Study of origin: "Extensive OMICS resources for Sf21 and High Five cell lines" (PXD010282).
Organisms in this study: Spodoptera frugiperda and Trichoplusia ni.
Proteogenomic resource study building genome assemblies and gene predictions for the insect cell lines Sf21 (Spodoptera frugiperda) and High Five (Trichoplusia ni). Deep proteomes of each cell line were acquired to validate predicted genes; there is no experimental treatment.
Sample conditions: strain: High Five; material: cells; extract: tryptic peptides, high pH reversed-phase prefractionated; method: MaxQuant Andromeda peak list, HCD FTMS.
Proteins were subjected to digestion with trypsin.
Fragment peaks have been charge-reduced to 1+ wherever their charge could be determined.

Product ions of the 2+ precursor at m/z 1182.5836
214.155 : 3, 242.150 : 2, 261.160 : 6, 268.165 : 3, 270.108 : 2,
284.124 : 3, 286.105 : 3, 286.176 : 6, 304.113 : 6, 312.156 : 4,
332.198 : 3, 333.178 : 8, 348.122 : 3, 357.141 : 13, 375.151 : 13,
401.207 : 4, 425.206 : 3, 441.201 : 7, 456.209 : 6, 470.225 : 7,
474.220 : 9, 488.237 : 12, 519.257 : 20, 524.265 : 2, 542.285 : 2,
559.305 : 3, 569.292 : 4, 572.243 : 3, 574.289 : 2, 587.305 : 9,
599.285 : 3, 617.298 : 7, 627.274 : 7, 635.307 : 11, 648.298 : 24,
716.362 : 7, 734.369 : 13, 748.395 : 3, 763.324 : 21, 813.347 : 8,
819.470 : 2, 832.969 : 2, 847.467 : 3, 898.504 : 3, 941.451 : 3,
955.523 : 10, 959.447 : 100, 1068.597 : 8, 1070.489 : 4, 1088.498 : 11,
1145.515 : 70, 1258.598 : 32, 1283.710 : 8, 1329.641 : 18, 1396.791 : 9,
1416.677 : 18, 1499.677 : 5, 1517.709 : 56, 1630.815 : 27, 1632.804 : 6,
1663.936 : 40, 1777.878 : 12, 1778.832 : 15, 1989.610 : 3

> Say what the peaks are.
* 333.18 = y3 +GEK
* 519.26 = y4 +W
* 648.30 = y5 +E
* 763.32 = y6 +D
* 959.45 = y8 +PV
* 1088.50 = y9 +E
* 1145.52 = y10 +G
* 1258.60 = y11 +L
* 1329.64 = y12 +A
* 1416.68 = y13 +S
* 1517.71 = y14 +T
* 1630.82 = y15 +I
* 1777.88 = y16 +F
* 474.22 = b5
* 587.31 = b6 +L
* 734.37 = b7 +F
* 847.47 = b8 +I
* 941.45 = y8-18
* 1070.49 = y9-18
* 1499.68 = y14-18
* 284.12 = b3-18
* 456.21 = b5-18
* 569.29 = b6-18
* 716.36 = b7-18
* 242.15 = internal ALG
* 261.16 = internal LF
* 268.17 = internal TAL-18
* 286.11 = internal SDT-18
* 286.18 = internal TAL
* 304.11 = internal SDT
* 312.16 = internal PVD
* 332.20 = internal ALF
* 375.15 = internal SDTA
* 401.21 = internal DTAL
* 441.20 = internal EPVD
* 627.27 = internal PVDEW

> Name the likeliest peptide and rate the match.
#1 VSDTALFITSALGEPVDEWGEK, probability 0.99